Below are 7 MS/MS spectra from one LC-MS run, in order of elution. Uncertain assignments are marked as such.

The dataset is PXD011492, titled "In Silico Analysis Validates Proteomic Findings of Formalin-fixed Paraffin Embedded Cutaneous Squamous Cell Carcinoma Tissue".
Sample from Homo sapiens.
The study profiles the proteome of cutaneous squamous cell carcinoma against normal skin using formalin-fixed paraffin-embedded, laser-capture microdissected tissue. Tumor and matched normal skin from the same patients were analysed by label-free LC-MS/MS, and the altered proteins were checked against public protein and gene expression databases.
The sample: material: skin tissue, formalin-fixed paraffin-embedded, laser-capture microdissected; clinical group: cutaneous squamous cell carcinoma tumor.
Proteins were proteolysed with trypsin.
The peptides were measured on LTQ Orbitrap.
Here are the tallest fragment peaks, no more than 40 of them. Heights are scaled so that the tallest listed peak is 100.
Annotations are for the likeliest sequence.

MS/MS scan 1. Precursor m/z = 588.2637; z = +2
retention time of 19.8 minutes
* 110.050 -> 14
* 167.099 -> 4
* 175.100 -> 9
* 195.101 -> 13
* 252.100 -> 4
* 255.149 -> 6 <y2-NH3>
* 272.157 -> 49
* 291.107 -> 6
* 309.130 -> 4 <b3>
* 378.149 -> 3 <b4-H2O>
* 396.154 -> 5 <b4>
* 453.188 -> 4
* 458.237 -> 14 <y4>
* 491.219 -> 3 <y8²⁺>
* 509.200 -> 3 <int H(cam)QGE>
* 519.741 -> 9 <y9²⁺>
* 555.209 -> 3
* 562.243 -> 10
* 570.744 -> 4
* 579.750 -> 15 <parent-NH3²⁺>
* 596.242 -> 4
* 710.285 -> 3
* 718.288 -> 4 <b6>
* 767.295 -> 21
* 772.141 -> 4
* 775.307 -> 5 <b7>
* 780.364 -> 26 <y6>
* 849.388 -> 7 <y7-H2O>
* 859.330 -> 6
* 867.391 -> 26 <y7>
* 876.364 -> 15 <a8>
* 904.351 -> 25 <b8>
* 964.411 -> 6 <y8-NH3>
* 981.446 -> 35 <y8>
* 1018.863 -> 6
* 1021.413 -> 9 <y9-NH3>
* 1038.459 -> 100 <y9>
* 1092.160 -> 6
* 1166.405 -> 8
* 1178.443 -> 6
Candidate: HGNSH(cam)QGEPR (prob. 75%)
Precursor neutral mass: 1174.513 Da

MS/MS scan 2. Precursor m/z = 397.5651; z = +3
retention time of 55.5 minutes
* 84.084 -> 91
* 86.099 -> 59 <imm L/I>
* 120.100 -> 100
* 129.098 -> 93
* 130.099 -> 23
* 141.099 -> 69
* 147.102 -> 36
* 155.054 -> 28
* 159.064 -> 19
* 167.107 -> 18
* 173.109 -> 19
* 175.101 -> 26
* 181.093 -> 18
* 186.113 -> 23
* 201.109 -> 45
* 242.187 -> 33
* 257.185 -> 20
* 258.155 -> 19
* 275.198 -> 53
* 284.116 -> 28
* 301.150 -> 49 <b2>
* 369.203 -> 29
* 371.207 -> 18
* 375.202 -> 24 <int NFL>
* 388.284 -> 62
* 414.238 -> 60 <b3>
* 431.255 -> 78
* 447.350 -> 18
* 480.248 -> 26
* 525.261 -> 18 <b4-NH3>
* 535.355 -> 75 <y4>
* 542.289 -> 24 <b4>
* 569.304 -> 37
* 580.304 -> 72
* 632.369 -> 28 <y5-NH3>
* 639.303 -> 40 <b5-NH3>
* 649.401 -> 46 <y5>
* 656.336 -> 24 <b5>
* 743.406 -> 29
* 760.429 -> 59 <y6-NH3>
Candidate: (cam)-KDLQNFLKK (prob. 50%) or K(cam)DLQNFLKK (prob. 5%)
Same sequence; the site is what is uncertain.
Precursor neutral mass: 1189.673 Da

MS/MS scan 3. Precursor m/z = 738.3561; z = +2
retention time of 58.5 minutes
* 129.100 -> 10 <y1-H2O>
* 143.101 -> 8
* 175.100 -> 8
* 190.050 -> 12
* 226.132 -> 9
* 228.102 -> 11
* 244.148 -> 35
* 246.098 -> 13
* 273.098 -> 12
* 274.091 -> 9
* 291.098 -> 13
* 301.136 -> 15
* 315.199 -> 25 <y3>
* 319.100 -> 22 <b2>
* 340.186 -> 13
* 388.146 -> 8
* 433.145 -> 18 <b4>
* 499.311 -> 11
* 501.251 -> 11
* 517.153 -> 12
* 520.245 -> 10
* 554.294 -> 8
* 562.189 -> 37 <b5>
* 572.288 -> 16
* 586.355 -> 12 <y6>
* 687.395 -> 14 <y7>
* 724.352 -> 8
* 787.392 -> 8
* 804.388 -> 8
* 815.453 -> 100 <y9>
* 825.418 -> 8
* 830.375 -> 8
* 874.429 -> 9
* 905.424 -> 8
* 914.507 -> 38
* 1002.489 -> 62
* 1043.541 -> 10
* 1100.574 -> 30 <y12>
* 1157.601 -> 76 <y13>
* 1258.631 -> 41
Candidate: (cam)-C(cam)TGGEVGATSALAPK (prob. 75%)
Precursor neutral mass: 1474.698 Da

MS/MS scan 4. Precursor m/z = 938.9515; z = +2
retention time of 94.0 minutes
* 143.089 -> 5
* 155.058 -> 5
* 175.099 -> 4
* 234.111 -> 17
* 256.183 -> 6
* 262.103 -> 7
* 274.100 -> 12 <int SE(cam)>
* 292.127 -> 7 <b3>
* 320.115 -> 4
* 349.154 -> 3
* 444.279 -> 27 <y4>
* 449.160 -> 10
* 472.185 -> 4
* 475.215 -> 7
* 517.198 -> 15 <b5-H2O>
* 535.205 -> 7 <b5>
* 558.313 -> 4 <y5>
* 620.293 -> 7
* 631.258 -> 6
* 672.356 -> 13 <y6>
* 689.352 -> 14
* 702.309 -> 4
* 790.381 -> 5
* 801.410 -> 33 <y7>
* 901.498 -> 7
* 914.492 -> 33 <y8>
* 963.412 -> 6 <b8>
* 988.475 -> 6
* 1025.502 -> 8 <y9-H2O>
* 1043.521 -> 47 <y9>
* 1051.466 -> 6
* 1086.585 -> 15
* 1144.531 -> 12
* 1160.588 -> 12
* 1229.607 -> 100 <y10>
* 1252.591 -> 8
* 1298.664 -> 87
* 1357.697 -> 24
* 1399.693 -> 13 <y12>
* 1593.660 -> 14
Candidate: GFSE(cam)GLWEIENNPTVK (prob. 60%) or (cam)-GFSEGLWEIENNPTVK (prob. 10%)
Same sequence; the site is what is uncertain.
Precursor neutral mass: 1875.888 Da

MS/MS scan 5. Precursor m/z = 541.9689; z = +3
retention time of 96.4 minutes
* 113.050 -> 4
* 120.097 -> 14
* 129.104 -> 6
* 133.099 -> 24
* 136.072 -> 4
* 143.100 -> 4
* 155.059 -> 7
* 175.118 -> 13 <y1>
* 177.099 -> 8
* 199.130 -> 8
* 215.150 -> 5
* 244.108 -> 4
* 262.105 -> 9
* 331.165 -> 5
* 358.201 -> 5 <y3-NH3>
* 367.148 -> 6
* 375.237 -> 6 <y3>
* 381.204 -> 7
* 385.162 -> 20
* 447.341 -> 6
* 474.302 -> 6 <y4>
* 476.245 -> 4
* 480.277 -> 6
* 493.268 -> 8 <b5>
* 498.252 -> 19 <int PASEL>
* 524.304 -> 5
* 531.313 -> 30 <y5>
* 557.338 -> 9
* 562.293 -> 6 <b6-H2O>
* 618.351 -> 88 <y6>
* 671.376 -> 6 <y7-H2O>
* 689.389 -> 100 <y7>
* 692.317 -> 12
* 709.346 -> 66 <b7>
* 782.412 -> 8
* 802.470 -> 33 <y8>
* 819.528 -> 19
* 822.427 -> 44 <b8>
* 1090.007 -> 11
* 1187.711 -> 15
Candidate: (cam)-APVPASELLASGVLSR (prob. 70%)
Precursor neutral mass: 1622.885 Da

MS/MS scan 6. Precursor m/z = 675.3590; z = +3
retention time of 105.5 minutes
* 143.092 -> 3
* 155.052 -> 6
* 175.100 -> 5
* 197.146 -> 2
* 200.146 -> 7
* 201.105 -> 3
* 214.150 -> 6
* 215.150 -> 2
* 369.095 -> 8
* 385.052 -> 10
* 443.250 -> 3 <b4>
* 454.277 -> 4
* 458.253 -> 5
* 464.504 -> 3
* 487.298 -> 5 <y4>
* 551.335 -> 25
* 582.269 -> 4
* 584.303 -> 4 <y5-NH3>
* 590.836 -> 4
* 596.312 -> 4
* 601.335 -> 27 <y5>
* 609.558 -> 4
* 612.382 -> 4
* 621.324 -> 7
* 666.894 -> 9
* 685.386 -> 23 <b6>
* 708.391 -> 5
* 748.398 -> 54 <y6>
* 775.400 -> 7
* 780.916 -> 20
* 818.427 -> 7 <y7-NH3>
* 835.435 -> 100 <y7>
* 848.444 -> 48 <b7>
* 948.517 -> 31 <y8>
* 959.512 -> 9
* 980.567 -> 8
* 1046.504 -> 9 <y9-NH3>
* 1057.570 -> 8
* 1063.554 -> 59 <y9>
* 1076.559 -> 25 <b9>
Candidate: (cam)-GLKSLEYLDLSFNQIAR (prob. 55%) or GLK(cam)SLEYLDLSFNQIAR (prob. 10%)
Same sequence; the site is what is uncertain.
Precursor neutral mass: 2023.055 Da

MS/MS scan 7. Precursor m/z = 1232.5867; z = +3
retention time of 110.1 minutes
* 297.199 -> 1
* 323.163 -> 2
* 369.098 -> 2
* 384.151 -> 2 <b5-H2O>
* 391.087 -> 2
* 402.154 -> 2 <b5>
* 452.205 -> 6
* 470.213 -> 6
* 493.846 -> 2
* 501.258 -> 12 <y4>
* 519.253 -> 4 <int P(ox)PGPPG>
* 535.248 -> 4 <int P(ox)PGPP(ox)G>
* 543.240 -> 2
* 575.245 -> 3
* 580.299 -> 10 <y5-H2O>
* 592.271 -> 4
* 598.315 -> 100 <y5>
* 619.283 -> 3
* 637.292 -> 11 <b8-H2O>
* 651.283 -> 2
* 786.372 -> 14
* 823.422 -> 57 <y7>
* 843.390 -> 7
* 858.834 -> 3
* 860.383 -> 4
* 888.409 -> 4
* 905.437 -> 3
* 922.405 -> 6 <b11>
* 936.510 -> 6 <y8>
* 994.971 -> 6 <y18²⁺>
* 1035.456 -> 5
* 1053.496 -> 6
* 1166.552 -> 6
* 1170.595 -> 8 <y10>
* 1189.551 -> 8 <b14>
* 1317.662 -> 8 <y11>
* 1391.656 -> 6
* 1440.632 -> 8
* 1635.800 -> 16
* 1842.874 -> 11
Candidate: TGDAGPVGP(ox)PGPP(ox)GP(ox)PGPPGPPSAGFDFSFLPQPPQEK (prob. 10%) or TGDAGPVGP(ox)PGPPGP(ox)PGPP(ox)GPPSAGFDFSFLPQPPQEK (prob. 5%) or TGDAGPVGP(ox)P(ox)GPPGP(ox)PGPPGPPSAGFDFSFLPQPPQEK (prob. 5%)
Same sequence; the site is what is uncertain.
Precursor neutral mass: 3694.738 Da